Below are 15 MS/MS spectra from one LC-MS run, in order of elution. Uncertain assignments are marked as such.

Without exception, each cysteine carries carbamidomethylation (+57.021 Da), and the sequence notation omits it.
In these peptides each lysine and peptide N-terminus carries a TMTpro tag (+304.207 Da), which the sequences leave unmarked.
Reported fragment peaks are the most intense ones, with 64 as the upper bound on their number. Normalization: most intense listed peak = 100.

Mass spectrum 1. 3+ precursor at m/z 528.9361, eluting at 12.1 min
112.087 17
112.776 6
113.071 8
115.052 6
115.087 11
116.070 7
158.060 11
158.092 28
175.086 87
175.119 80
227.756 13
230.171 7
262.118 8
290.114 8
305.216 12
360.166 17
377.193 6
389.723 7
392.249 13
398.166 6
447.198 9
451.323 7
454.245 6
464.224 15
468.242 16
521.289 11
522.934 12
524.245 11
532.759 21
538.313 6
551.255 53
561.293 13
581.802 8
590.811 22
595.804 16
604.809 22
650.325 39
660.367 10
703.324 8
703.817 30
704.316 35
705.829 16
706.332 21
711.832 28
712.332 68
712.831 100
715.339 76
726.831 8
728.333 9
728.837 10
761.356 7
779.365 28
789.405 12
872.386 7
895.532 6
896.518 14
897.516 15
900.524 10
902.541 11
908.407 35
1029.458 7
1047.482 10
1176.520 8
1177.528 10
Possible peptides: none found

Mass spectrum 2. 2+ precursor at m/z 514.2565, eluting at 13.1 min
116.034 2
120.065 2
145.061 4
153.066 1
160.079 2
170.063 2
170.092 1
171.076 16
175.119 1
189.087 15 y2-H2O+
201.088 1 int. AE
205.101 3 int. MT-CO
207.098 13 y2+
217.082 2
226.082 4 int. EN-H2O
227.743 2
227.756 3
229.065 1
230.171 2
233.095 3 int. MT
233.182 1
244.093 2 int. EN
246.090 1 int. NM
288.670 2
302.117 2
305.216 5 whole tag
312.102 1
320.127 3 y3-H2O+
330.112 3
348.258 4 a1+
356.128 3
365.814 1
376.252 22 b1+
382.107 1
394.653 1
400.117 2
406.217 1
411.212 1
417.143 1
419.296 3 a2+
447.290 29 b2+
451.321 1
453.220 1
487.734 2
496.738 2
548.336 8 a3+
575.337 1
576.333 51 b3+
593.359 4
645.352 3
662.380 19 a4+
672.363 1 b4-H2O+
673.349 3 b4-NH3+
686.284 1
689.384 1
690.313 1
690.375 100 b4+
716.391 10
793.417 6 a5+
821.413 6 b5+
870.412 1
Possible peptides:
1) AAENMTS | 60%
2) none of these | 40%

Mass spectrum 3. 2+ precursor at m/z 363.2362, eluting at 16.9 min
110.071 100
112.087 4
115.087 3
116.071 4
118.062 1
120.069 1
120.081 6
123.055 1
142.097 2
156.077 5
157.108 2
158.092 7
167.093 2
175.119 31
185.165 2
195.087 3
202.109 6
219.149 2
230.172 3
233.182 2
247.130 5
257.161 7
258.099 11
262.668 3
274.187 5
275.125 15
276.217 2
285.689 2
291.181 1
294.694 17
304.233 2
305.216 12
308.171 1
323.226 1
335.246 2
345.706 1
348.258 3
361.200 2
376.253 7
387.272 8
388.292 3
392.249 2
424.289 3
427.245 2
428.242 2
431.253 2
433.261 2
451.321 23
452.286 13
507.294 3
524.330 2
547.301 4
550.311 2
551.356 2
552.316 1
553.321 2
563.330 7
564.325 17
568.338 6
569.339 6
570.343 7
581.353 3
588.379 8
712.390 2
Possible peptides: none found

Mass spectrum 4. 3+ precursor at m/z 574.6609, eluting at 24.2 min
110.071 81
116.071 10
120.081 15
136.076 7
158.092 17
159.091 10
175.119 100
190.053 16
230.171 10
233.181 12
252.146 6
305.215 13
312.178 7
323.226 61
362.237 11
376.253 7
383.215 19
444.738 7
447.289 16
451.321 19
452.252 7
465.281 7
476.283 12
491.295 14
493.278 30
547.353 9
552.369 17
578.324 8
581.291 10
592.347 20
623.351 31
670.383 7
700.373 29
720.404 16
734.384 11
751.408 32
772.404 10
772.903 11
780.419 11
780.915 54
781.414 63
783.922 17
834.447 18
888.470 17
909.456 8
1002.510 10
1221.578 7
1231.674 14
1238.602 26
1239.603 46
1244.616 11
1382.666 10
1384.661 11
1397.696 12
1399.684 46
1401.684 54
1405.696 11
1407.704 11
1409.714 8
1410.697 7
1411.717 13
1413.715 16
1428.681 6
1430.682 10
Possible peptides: unidentified

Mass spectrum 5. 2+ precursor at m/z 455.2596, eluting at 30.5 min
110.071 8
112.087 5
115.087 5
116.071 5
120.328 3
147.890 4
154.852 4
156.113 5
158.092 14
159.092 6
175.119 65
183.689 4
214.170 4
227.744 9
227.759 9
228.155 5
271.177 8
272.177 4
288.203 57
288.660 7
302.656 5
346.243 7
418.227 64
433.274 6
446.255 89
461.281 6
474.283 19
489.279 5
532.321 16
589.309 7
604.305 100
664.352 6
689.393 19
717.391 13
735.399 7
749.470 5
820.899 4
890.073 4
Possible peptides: unknown

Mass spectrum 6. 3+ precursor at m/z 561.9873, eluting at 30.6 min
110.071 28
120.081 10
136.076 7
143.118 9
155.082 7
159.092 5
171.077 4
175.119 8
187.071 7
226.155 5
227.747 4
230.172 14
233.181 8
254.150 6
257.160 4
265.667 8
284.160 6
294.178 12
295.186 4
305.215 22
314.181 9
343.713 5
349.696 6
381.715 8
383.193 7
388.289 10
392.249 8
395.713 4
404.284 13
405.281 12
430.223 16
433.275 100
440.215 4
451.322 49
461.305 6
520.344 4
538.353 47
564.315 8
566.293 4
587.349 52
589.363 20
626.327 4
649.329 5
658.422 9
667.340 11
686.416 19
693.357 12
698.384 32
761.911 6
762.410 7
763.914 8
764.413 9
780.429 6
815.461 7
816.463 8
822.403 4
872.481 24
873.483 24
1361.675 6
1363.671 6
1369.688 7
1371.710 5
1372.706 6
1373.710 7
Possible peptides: unknown

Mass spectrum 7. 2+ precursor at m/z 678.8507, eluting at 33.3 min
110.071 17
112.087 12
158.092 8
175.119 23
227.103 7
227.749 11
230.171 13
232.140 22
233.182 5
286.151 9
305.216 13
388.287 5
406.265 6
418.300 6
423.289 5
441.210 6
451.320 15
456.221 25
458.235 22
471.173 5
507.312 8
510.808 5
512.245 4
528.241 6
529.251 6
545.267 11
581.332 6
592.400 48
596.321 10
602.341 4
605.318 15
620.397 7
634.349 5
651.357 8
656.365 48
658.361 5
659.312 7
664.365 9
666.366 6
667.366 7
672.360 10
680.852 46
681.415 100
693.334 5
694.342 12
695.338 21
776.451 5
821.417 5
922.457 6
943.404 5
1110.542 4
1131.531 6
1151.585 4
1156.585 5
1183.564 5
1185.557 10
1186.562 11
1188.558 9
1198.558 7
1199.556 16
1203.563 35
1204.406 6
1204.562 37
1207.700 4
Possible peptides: unknown

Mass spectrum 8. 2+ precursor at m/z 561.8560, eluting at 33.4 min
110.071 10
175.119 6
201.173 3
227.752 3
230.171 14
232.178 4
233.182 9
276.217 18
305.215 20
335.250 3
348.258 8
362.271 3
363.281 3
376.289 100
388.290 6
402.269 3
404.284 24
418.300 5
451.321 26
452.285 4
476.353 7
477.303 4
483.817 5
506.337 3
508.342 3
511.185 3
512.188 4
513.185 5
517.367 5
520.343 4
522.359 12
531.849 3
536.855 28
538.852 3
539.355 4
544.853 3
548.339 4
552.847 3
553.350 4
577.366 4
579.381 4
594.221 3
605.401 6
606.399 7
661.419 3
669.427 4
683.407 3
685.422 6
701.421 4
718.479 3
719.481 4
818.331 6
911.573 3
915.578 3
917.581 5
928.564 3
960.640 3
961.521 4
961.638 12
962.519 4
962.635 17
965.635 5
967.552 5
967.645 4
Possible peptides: none found

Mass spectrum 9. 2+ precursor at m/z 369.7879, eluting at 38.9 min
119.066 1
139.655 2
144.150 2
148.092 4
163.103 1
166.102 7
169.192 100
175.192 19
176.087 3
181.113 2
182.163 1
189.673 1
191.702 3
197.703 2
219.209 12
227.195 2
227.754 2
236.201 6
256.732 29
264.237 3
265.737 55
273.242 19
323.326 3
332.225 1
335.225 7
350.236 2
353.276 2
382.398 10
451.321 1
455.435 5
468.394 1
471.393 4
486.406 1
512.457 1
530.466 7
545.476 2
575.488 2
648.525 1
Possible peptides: no peptide assigned

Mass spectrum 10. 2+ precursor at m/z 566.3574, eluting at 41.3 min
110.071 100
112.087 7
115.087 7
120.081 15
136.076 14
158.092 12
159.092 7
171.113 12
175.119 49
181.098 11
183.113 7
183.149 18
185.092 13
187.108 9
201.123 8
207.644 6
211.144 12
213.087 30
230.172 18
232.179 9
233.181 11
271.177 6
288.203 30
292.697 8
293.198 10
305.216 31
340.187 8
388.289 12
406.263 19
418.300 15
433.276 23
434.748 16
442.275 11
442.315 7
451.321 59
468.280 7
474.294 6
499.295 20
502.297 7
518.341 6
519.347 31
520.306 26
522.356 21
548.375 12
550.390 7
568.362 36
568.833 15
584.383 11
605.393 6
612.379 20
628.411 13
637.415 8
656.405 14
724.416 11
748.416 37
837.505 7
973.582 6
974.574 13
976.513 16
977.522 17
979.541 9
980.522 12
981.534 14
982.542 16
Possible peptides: no reliable match

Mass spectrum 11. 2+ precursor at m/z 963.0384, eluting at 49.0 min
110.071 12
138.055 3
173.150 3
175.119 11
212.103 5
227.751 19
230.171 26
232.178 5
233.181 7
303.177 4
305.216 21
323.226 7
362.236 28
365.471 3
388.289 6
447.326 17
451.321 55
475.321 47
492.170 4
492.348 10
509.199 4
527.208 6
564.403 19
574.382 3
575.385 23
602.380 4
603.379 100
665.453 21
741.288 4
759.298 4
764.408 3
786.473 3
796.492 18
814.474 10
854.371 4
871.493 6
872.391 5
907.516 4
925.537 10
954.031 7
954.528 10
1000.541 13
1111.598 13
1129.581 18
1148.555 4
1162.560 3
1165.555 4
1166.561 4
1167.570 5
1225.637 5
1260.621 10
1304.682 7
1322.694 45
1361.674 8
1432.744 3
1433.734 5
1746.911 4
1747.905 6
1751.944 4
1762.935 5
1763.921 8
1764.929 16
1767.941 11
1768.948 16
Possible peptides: no confident match

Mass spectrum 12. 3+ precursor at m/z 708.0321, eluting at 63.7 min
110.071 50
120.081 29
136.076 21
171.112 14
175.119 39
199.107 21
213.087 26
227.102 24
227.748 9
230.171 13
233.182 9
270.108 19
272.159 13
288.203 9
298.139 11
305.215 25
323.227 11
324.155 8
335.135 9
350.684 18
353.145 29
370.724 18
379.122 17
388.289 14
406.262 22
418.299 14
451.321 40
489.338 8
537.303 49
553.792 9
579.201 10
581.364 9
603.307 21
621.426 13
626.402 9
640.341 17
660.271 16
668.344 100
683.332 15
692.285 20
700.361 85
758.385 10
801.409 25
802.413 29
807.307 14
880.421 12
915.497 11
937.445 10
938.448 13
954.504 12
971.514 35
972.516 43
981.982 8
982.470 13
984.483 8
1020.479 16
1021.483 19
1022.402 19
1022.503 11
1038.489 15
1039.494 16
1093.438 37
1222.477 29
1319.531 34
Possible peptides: no confident match

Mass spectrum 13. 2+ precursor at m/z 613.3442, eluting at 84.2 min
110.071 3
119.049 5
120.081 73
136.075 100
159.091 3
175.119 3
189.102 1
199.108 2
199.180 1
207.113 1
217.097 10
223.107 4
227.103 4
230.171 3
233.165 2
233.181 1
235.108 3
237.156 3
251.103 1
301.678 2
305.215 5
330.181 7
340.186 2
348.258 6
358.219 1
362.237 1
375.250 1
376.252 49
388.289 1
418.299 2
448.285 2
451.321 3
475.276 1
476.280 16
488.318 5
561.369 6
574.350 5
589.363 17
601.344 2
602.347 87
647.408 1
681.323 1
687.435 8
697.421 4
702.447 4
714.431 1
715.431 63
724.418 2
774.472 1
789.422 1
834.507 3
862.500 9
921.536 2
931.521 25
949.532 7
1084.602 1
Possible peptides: unidentified

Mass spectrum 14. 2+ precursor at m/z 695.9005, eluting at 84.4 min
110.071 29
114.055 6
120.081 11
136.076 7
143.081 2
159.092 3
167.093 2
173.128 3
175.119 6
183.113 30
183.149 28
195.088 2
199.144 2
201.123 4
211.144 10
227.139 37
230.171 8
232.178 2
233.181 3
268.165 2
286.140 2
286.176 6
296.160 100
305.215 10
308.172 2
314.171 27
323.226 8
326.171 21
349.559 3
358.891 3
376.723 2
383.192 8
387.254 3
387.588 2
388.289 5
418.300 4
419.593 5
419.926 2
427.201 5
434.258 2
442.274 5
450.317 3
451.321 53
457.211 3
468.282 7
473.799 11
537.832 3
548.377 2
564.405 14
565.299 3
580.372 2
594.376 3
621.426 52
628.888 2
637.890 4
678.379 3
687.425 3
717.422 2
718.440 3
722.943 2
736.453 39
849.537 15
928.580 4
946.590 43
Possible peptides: unknown

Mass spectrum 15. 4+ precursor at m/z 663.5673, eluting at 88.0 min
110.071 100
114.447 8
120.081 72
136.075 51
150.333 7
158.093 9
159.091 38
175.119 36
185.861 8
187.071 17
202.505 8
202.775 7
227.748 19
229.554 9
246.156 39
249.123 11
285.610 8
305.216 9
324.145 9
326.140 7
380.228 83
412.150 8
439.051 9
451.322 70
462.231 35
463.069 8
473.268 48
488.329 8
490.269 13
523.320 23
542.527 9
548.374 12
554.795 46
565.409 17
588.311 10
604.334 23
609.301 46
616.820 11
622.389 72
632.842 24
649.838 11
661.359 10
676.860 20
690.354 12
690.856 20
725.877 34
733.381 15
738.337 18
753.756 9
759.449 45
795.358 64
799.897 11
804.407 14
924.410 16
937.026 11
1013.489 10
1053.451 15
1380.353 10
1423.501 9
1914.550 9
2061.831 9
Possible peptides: no reliable match

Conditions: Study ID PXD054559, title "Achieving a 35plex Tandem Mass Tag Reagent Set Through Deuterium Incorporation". The sample comes from Homo sapiens. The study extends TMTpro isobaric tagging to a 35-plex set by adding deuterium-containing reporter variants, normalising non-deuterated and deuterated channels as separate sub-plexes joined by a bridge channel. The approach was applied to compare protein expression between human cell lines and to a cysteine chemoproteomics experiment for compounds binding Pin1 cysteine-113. Cell lysis in 8 M urea/EPPS, reduction (TCEP), alkylation (iodoacetamide), chloroform-methanol precipitation, Lys-C/trypsin digestion, TMTpro/TMTproD labelling with bridge channel, pooling, Sep-Pak desalting; Orbitrap Exploris 480 / Eclipse LC-MS/MS. The sample: material: cells. Protease used: trypsin. Tandem mass spectra were obtained by HCD.